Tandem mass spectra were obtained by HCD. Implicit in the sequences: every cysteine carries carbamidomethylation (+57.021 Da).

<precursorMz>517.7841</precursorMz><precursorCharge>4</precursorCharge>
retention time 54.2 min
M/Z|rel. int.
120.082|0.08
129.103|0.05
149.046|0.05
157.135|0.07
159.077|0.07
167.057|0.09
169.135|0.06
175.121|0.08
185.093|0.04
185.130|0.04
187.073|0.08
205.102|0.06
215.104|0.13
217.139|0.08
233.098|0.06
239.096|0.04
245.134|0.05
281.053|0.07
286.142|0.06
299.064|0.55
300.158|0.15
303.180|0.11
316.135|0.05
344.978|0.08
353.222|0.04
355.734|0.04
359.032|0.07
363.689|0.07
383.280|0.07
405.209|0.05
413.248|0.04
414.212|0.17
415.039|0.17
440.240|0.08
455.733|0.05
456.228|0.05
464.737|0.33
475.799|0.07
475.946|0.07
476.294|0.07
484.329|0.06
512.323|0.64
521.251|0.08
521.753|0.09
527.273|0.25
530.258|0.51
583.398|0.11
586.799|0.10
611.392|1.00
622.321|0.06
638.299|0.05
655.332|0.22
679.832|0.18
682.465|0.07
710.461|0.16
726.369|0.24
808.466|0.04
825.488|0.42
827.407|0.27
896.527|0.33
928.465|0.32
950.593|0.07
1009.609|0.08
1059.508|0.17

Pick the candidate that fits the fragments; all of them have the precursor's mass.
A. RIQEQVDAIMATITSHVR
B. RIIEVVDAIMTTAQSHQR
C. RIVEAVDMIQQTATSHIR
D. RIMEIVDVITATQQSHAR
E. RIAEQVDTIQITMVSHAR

RIIEVVDAIMTTAQSHQR, candidate B.

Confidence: very high, 99%
Assignments: int(AI-CO) = 157.135 | int(DA-CO) = 159.077 | y1 = 175.121 | int(AI) = 185.130 | int(DA) = 187.073 | int(MT-CO) = 205.102 | int(VD) = 215.104 | int(IM-CO) = 217.139 | int(MT) = 233.098 | int(IM) = 245.134 | int(VDA) = 286.142 | int(DAI) = 300.158 | y2 = 303.180 | b6²⁺ = 355.734 | y6²⁺ = 363.689 | b3 = 383.280 | y7-H2O²⁺ = 405.209 | b7²⁺ = 413.248 | y7²⁺ = 414.212 | y3 = 440.240 | y8-H2O²⁺ = 455.733 | y8-NH3²⁺ = 456.228 | y8²⁺ = 464.737 | a4 = 484.329 | b4 = 512.323 | y9-H2O²⁺ = 521.251 | y9-H2O²⁺ iso1 = 521.753 | y4 = 527.273 | y9²⁺ = 530.258 | a5 = 583.398 | y10²⁺ = 586.799 | b5 = 611.392 | y11²⁺ = 622.321 | y5 = 655.332 | y12²⁺ = 679.832 | a6 = 682.465 | b6 = 710.461 | y6 = 726.369 | b7-NH3 = 808.466 | b7 = 825.488 | b8 = 896.527 | y8 = 928.465 | b9 = 1009.609 | y9 = 1059.508